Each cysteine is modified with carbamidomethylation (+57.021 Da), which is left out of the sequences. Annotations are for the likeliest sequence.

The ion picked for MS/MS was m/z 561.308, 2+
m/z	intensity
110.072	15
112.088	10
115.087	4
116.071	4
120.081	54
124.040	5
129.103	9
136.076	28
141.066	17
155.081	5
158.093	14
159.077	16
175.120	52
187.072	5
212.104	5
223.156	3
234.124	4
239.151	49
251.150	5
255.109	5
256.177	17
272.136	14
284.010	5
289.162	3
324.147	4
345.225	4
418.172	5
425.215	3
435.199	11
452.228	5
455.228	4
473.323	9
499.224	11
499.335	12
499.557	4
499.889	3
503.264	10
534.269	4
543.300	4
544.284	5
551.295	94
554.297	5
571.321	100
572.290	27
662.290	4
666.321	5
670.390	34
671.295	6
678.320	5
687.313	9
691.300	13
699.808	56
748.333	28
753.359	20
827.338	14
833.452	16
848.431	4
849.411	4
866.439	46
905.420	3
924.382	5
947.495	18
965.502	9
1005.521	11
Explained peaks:
175.120 y1
289.162 y2
452.228 y3
551.295 y4
666.321 y5
753.359 y6
866.439 y7
256.177 b2
571.321 b5
670.390 b6
833.452 b7
947.495 b8
158.093 y1-17
272.136 y2-17
435.199 y3-17
534.269 y4-17
848.431 y7-18
849.411 y7-17
425.215 y7-17^2
1005.521 y8-17
503.264 y8-17^2
239.151 b2-17
554.297 b5-17
112.088 immonium R-17
136.076 immonium Y
Potential peptides:
- VRLSDVYNR 0.99
Modifications: none
Matched intensity: 59%
Source protein: Phenazine biosynthesis-like domain-containing protein (PBLD, P30039)
Location: 163-171
Organism: Homo sapiens
Observed mass: 1120.601 Da
Residues whose order the peaks leave open: V1-R2

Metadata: The sample comes from Homo sapiens. Acquired with HCD fragmentation.